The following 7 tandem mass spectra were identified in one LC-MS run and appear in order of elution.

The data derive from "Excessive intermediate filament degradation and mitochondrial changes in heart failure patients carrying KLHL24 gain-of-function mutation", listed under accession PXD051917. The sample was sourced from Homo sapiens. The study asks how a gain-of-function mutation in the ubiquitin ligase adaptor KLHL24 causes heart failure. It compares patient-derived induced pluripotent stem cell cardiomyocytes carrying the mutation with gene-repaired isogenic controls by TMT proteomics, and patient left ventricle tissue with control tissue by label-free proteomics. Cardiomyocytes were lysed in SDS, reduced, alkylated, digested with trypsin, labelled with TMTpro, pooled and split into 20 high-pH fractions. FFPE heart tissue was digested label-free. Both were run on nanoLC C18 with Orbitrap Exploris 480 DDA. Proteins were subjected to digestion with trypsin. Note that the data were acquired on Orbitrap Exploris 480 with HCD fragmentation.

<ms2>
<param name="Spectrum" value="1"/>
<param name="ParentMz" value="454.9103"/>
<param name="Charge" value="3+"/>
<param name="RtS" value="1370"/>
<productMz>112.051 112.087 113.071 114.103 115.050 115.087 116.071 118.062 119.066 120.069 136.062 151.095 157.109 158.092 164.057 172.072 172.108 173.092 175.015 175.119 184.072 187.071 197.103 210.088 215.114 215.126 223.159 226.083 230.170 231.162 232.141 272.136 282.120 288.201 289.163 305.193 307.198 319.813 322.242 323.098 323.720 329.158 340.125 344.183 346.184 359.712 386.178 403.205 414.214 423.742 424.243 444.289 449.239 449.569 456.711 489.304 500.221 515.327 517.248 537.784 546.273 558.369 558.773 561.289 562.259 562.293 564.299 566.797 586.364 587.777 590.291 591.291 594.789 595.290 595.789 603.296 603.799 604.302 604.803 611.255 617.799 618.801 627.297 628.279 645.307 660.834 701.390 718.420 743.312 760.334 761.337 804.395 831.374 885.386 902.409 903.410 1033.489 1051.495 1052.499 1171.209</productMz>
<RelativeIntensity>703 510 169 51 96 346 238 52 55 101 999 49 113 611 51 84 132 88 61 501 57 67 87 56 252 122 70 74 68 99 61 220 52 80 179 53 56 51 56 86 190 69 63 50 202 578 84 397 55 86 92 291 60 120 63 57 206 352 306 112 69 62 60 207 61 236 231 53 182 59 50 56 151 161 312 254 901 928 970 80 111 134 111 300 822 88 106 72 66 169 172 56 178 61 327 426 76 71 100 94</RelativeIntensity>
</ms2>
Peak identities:
| m/z | ion |
|---|---|
| 175.119 | y1 +R |
| 232.141 | y2 +G |
| 289.163 | y3 +G |
| 346.184 | y4 +G |
| 403.205 | y5 +G |
| 517.248 | y6 +N |
| 645.307 | y7 +Q |
| 760.334 | y8 +D |
| 831.374 | y9 +A |
| 902.409 | y10 +A |
| 231.162 | b1^2+ +(+304.21)-R |
| 718.420 | b4 +AAD |
| 359.712 | b4^2+ |
| 423.742 | b5^2+ +Q |
| 537.784 | b8^2+ +NGG |
| 157.109 | y1-H2O |
| 158.092 | y1-NH3 |
| 215.114 | y2-NH3 |
| 272.136 | y3-NH3 |
| 329.158 | y4-NH3 |
| 386.178 | y5-NH3 |
| 500.221 | y6-NH3 |
| 628.279 | y7-NH3 |
| 743.312 | y8-NH3 |
| 885.386 | y10-NH3 |
| 515.327 | b2-NH3 |
| 586.364 | b3-NH3 |
| 701.390 | b4-NH3 |
| 449.239 | precursor-NH3^3+ |
| 172.072 | internal GGG |
| 112.087 | imm(R-NH3) |
| 424.243 | b5^2+ iso1 |
Matches:
- (+304.21)-RAADQNGGGGR	almost certain
Elemental formula: C47[13C]7H92N20[15N]2O19
Precursor error: +0.4 ppm
Cleavages seen: 10 of 10
From protein: Derlin-1 (DERL1, Q9BUN8)
Position in protein: 229-239
Observed mass: 1361.709 Da
Residues the ladder does not order: none

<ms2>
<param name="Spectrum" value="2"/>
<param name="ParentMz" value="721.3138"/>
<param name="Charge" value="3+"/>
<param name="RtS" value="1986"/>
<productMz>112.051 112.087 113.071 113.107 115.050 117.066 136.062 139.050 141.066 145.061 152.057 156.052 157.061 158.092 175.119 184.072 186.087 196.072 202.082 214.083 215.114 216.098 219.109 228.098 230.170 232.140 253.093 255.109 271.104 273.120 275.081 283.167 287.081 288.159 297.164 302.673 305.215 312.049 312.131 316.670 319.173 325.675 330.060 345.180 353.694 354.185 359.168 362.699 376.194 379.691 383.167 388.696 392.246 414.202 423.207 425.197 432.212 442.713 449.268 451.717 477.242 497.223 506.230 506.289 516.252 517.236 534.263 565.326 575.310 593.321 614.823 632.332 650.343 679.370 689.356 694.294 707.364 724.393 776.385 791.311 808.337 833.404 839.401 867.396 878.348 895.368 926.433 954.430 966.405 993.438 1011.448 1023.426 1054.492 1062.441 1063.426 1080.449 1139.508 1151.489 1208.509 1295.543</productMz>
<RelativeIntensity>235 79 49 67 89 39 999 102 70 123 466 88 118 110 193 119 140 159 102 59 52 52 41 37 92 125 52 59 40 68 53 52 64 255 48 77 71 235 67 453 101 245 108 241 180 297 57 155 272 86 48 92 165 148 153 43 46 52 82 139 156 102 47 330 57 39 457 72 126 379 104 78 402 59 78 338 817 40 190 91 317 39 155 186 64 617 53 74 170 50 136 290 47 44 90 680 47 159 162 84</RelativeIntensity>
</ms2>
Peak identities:
| m/z | ion |
|---|---|
| 175.119 | y1 +R |
| 232.140 | y2 +G |
| 319.173 | y3 +S |
| 376.194 | y4 +G |
| 477.242 | y5 +T |
| 534.263 | y6 +G |
| 694.294 | y7 +C(+57.02) |
| 808.337 | y8 +N |
| 895.368 | y9 +S |
| 966.405 | y10 +A |
| 1023.426 | y11 +G |
| 1080.449 | y12 +G |
| 1151.489 | y13 +A |
| 1208.509 | y14 +G |
| 1295.543 | y15 +S |
| 392.246 | b1 +(+304.21)-S |
| 449.268 | b2 +G |
| 506.289 | b3 +G |
| 593.321 | b4 +S |
| 650.343 | b5 +G |
| 707.364 | b6 +G |
| 867.396 | b7 +C(+57.02) |
| 954.430 | b8 +S |
| 1011.448 | b9 +G |
| 1139.508 | b11 +AG |
| 158.092 | y1-NH3 |
| 215.114 | y2-NH3 |
| 359.168 | y4-NH3 |
| 516.252 | y6-H2O |
| 517.236 | y6-NH3 |
| 791.311 | y8-NH3 |
| 878.348 | y9-NH3 |
| 1062.441 | y12-H2O |
| 1063.426 | y12-NH3 |
| 575.310 | b4-H2O |
| 632.332 | b5-H2O |
| 689.356 | b6-H2O |
| 993.438 | b9-H2O |
| 565.326 | a4 |
| 679.370 | a6 |
| 839.401 | a7 |
| 926.433 | a8 |
| 115.050 | internal GG |
| 117.066 | internal GS-CO |
| 145.061 | internal GS |
| 184.072 | internal SN-H2O |
| 186.087 | internal GAG |
| 202.082 | internal SN |
| 216.098 | internal SGA |
| 255.109 | internal ASN-H2O |
| 273.120 | internal ASN |
| 275.081 | internal NC(+57.02) |
| 112.087 | imm(R-NH3) |
| 305.215 | tag ion |
Matches:
- (+304.21)-SGGSGGC(+57.02)SGAGGASNC(+57.02)GTGSGR	almost certain
Elemental formula: C73[13C]7H133N29[15N]2O35S2
Precursor error: -0.1 ppm
Cleavages seen: 21 of 21
From protein: Signal peptidase complex subunit 2 (SPCS2, Q15005)
Position in protein: 11-32
Observed mass: 2160.920 Da
Residues the ladder does not order: none

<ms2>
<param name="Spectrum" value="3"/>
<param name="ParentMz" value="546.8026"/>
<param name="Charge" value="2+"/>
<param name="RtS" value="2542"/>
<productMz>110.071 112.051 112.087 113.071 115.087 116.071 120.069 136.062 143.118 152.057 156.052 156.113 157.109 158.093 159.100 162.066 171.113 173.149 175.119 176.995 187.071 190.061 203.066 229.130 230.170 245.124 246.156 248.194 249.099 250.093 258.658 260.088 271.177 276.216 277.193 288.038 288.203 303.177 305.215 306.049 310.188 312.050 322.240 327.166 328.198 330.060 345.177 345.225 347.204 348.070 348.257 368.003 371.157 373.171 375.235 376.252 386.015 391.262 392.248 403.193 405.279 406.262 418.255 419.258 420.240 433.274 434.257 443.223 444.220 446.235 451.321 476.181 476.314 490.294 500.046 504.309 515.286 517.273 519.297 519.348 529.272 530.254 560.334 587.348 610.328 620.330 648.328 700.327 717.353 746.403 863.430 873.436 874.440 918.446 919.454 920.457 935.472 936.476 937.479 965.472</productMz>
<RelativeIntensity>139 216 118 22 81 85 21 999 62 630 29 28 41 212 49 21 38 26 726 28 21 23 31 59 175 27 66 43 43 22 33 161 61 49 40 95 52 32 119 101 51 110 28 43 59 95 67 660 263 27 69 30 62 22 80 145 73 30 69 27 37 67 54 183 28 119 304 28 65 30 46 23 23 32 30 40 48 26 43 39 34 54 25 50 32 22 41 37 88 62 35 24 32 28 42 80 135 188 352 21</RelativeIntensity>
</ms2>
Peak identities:
| m/z | ion |
|---|---|
| 175.119 | y1 +R |
| 246.156 | y2 +A |
| 347.204 | y3 +T |
| 717.353 | y7 |
| 376.252 | b1 +(+304.21)-A |
| 560.334 | b3 +PS |
| 746.403 | b5 +AD |
| 157.109 | y1-H2O |
| 158.093 | y1-NH3 |
| 229.130 | y2-NH3 |
| 444.220 | y4-H2O |
| 700.327 | y7-NH3 |
| 348.257 | a1 |
| 112.087 | imm(R-NH3) |
| 305.215 | tag ion |
Matches:
- (+304.21)-APSADTAR	highly likely
Elemental formula: C39[13C]7H78N12[15N]2O16
Precursor error: +1.0 ppm
Cleavages seen: 5 of 7
From protein: Spindlin interactor and repressor of chromatin-binding protein (SPINDOC, Q9BUA3)
Position in protein: 100-107
Observed mass: 1091.591 Da
Residues the ladder does not order: P2-S3, A4-D5

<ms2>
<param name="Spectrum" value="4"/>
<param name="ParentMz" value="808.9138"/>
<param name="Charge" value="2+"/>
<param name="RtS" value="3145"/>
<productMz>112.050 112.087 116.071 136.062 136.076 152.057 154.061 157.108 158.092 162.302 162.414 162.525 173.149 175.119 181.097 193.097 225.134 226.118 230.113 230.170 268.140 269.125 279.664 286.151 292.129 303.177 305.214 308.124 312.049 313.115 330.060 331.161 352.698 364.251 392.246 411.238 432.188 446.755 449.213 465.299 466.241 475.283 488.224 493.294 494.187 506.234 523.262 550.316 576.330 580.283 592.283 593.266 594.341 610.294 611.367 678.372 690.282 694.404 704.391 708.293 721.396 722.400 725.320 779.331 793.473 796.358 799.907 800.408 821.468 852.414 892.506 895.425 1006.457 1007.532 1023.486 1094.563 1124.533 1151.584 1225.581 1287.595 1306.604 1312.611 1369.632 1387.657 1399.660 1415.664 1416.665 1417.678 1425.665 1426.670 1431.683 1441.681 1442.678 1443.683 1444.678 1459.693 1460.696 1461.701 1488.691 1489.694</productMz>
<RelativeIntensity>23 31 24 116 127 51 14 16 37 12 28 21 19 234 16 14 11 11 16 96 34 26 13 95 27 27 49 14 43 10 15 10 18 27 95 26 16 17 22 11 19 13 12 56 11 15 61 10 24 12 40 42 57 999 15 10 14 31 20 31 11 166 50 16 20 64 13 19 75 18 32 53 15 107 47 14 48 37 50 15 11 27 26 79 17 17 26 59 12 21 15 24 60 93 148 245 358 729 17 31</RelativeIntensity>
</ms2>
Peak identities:
| m/z | ion |
|---|---|
| 175.119 | y1 +R |
| 303.177 | y2 +Q |
| 466.241 | y3 +Y |
| 523.262 | y4 +G |
| 610.294 | y5 +S |
| 725.320 | y6 +D |
| 796.358 | y7 +A |
| 895.425 | y8 +V |
| 1023.486 | y9 +Q |
| 1124.533 | y10 +T |
| 1225.581 | y11 +T |
| 392.246 | b1 +(+304.21)-S |
| 493.294 | b2 +T |
| 594.341 | b3 +T |
| 722.400 | b4 +Q |
| 821.468 | b5 +V |
| 892.506 | b6 +A |
| 1007.532 | b7 +D |
| 1094.563 | b8 +S |
| 1151.584 | b9 +G |
| 157.108 | y1-H2O |
| 158.092 | y1-NH3 |
| 286.151 | y2-NH3 |
| 449.213 | y3-NH3 |
| 506.234 | y4-NH3 |
| 592.283 | y5-H2O |
| 593.266 | y5-NH3 |
| 708.293 | y6-NH3 |
| 779.331 | y7-NH3 |
| 1006.457 | y9-NH3 |
| 475.283 | b2-H2O |
| 576.330 | b3-H2O |
| 704.391 | b4-H2O |
| 364.251 | a1 |
| 465.299 | a2 |
| 694.404 | a4 |
| 793.473 | a5 |
| 799.907 | precursor-H2O^2+ |
| 800.408 | precursor-NH3^2+ |
| 230.113 | internal TQ |
| 292.129 | internal YQ |
| 308.124 | internal SGY |
| 331.161 | internal TTQ |
| 112.087 | imm(R-NH3) |
| 136.076 | imm(Y) |
| 305.214 | tag ion |
Matches:
- (+304.21)-STTQVADSGYQR	almost certain
Elemental formula: C61[13C]7H110N18[15N]2O25
Precursor error: +0.2 ppm
Cleavages seen: 11 of 11
From protein: Exocyst complex component 4 (EXOC4, Q96A65)
Position in protein: 314-325
Observed mass: 1615.813 Da
Residues the ladder does not order: none

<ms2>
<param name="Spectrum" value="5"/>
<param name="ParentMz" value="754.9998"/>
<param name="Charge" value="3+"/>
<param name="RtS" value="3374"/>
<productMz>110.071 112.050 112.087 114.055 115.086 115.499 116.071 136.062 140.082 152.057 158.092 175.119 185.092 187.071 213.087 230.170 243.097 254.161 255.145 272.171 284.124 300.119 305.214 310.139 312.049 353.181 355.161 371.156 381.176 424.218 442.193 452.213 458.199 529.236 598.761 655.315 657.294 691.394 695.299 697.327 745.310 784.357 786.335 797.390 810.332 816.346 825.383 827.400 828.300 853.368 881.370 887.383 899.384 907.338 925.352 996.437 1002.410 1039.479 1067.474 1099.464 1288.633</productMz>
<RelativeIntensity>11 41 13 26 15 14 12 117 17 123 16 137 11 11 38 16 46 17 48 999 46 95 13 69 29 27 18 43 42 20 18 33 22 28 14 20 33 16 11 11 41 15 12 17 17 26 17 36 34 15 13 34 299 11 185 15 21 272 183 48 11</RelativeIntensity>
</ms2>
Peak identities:
| m/z | ion |
|---|---|
| 175.119 | y1 +R |
| 272.171 | y2 +P |
| 745.310 | y7 |
| 816.346 | y8 +A |
| 887.383 | y9 +A |
| 1002.410 | y10 +D |
| 1099.464 | y11 +P |
| 598.761 | y12^2+ +P |
| 114.055 | b1 +(+42.01)-A |
| 243.097 | b2 +E |
| 300.119 | b3 +G |
| 371.156 | b4 +A |
| 442.193 | b5 +A |
| 655.315 | b7 +GR |
| 784.357 | b8 +E |
| 899.384 | b9 +D |
| 996.437 | b10 +P |
| 1067.474 | b11 +A |
| 158.092 | y1-NH3 |
| 254.161 | y2-H2O |
| 255.145 | y2-NH3 |
| 1039.479 | a11 |
| 185.092 | internal DP-CO |
| 187.071 | internal EG |
| 213.087 | internal DP |
| 284.124 | internal DPA |
| 310.139 | internal PPD |
| 355.161 | internal PDAA |
| 381.176 | internal DPAP |
| 452.213 | internal PPDAA |
| 458.199 | internal GRED |
| 112.087 | imm(R-NH3) |
Matches:
- (+42.01)-AEGAAGREDPAPPDAAGGEDDPR	almost certain
Elemental formula: C91H139N29O39
Precursor error: -0.4 ppm
Cleavages seen: 17 of 22
From protein: Inactive phospholipase C-like protein 1 (PLCL1, Q15111)
Position in protein: 2-24
Observed mass: 2261.978 Da
Residues the ladder does not order: G6-R7, G17-D21

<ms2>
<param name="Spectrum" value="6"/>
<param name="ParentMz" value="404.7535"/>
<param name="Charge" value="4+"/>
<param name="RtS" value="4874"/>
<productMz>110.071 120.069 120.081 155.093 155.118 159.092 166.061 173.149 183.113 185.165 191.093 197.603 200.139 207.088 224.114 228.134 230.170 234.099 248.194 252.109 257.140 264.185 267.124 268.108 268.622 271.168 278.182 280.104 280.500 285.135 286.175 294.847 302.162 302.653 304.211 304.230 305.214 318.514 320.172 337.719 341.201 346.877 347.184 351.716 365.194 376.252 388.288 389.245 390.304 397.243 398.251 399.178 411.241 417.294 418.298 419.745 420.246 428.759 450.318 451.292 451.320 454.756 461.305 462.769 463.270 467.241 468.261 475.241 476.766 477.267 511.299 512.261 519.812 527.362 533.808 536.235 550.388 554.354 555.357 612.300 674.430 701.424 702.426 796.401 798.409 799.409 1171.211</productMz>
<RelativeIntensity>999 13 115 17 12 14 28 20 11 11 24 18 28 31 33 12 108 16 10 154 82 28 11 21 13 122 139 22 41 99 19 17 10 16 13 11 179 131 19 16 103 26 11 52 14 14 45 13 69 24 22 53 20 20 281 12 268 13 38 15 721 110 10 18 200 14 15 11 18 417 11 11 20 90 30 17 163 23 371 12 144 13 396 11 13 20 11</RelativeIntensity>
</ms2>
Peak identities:
| m/z | ion |
|---|---|
| 451.320 | y1 +K(+304.21) |
| 550.388 | y2 +V |
| 418.298 | b1 +(+304.21)-L |
| 555.357 | b2 +H |
| 278.182 | b2^2+ |
| 702.426 | b3 +F |
| 351.716 | b3^2+ |
| 420.246 | b4^2+ +H |
| 280.500 | b4^3+ |
| 477.267 | b5^2+ +N |
| 318.514 | b5^3+ |
| 533.808 | b6^2+ +L |
| 411.241 | b4-H2O^2+ |
| 468.261 | b5-H2O^2+ |
| 390.304 | a1 |
| 527.362 | a2 |
| 674.430 | a3 |
| 200.139 | internal NL-CO |
| 224.114 | internal HN-CO |
| 228.134 | internal NL |
| 252.109 | internal HN |
| 257.140 | internal HF-CO |
| 285.135 | internal HF |
| 365.194 | internal HNL |
| 399.178 | internal FHN |
| 512.261 | internal FHNL |
| 536.235 | internal HFHN |
| 110.071 | imm(H) |
| 120.081 | imm(F) |
| 305.214 | tag ion |
Matches:
- (+304.21)-LHFHNLVK(+304.21)	almost certain
Elemental formula: C64[13C]14H124N16[15N]4O16
Precursor error: -0.4 ppm
Cleavages seen: 7 of 7
From protein: Nucleolar protein 56 (NOP56, O00567)
Position in protein: 127-134
Observed mass: 1614.985 Da
Residues the ladder does not order: none

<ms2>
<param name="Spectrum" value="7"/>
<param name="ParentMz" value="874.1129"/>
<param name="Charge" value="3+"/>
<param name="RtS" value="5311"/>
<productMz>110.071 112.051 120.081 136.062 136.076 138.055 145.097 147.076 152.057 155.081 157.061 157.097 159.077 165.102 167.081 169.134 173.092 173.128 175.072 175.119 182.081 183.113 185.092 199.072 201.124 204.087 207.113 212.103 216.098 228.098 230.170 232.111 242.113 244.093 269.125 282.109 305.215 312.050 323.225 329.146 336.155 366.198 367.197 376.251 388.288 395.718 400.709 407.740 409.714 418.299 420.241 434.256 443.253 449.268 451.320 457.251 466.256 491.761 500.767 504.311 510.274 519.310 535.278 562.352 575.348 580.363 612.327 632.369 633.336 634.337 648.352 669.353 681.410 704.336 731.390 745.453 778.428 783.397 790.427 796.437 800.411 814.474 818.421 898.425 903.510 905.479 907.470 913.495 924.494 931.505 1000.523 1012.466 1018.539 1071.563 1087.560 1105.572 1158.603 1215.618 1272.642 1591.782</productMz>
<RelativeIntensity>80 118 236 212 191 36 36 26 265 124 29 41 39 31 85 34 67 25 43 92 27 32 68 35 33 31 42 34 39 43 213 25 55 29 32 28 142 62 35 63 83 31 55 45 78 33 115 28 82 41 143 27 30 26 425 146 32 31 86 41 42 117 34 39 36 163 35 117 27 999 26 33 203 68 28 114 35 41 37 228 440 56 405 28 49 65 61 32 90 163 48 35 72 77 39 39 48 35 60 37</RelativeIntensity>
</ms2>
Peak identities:
| m/z | ion |
|---|---|
| 451.320 | y1 +K(+304.21) |
| 580.363 | y2 +E |
| 681.410 | y3 +T |
| 796.437 | y4 +D |
| 924.494 | y5 +Q |
| 1071.563 | y6 +F |
| 1158.603 | y7 +S |
| 1215.618 | y8 +G |
| 1272.642 | y9 +G |
| 420.241 | b1 +(+304.21)-D |
| 519.310 | b2 +V |
| 634.337 | b3 +D |
| 731.390 | b4 +P |
| 818.421 | b5 +S |
| 931.505 | b6 +L |
| 1018.539 | b7 +S |
| 1105.572 | b8 +S |
| 562.352 | y2-H2O |
| 778.428 | y4-H2O |
| 907.470 | y5-NH3 |
| 800.411 | b5-H2O |
| 913.495 | b6-H2O |
| 1000.523 | b7-H2O |
| 1087.560 | b8-H2O |
| 790.427 | a5 |
| 903.510 | a6 |
| 145.097 | internal AT-CO |
| 147.076 | internal SS-CO |
| 155.081 | internal AT-H2O |
| 157.061 | internal SS-H2O |
| 157.097 | internal PS-CO |
| 159.077 | internal SA |
| 167.081 | internal PS-H2O |
| 173.092 | internal AT |
| 173.128 | internal SL-CO |
| 175.072 | internal SS |
| 183.113 | internal SL-H2O |
| 185.092 | internal PS |
| 201.124 | internal SL |
| 216.098 | internal QD-CO |
| 244.093 | internal QD |
| 120.081 | imm(F) |
| 305.215 | tag ion |
Matches:
- (+304.21)-DVDPSLSSATAGGSFQDTEK(+304.21)	almost certain
Elemental formula: C99[13C]14H180N24[15N]4O42
Precursor error: +0.3 ppm
Cleavages seen: 17 of 19
From protein: Protein AHNAK2 (AHNAK2, Q8IVF2)
Position in protein: 5044-5063
Observed mass: 2619.317 Da
Residues the ladder does not order: A9-A11